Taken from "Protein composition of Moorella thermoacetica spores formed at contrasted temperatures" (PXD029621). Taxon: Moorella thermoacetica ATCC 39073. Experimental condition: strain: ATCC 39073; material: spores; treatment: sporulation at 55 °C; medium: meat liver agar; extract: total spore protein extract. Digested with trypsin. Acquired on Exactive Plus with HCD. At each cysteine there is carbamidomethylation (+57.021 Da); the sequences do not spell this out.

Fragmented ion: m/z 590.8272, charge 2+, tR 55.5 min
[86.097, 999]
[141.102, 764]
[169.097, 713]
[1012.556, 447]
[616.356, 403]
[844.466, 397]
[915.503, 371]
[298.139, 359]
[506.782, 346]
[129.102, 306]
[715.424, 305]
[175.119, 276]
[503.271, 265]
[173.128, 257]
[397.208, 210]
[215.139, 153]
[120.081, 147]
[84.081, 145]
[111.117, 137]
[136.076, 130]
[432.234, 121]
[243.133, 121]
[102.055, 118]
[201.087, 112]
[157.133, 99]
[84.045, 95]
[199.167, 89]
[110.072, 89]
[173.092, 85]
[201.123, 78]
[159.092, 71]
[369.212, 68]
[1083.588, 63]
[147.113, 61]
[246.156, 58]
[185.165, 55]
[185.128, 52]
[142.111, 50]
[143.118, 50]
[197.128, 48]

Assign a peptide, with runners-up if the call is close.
{"PAPAEVIAWAR": "99%"}

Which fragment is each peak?
* 84.045 = imm. E-H2O
* 86.097 = imm. L/I
* 102.055 = imm. E
* 141.102 = a2+
* 157.133 = int(IA-CO)
* 159.092 = imm. W
* 169.097 = b2+
* 173.092 = int(AE-CO)
* 175.119 = y1+
* 185.128 = int(IA)
* 201.087 = int(AE)
* 246.156 = y2+
* 298.139 = int(PAE)
* 397.208 = int(PAEV)
* 432.234 = y3+
* 503.271 = y4+
* 506.782 = y9++
* 616.356 = y5+
* 715.424 = y6+
* 844.466 = y7+
* 915.503 = y8+
* 1012.556 = y9+
* 1083.588 = y10+

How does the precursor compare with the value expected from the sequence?
Compared with the calculated m/z (590.8273), the error amounts to -0.2 ppm.